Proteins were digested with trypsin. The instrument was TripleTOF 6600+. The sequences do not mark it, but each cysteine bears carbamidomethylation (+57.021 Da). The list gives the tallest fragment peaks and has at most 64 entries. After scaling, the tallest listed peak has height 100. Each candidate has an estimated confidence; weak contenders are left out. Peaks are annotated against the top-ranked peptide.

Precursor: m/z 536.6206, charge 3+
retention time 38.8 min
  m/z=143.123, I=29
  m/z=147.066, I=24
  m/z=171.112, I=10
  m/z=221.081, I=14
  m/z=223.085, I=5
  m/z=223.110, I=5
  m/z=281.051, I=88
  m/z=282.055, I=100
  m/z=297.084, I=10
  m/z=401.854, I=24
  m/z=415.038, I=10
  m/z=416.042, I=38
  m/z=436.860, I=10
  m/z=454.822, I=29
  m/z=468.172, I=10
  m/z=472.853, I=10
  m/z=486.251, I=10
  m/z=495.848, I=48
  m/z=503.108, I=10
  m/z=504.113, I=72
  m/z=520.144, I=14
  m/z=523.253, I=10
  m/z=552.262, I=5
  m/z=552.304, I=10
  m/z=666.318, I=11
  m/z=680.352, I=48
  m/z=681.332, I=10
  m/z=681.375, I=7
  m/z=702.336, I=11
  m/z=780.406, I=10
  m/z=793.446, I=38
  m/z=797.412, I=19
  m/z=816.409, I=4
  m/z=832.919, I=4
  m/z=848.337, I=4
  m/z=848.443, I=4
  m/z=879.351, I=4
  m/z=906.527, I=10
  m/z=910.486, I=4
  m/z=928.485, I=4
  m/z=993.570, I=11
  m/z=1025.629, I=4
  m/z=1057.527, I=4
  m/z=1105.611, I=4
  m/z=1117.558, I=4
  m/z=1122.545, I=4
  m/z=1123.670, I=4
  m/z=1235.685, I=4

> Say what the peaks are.
b2 at 171.112 | b5 at 486.251 | y4 at 552.304 | y5 at 680.352 | b7 at 702.336 | y6 at 793.446 | b8-H2O at 797.412 | y7 at 906.527 | b9-H2O at 910.486 | b9 at 928.485 | y8 at 993.570 | y10 at 1235.685

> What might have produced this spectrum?
1. GLDSLESILQLYEK, probability 99%

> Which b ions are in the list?
b2, b5, b7 and b9.

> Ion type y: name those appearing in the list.
y4, y5, y6, y7, y8 and y10.

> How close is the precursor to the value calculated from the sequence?
By calculation the m/z is 536.6224, which means an error of -3.4 ppm.

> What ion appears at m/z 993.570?
The peak at m/z 993.570 belongs to y8, i.e. the last 8 residues (SILQLYEK), charge 1+.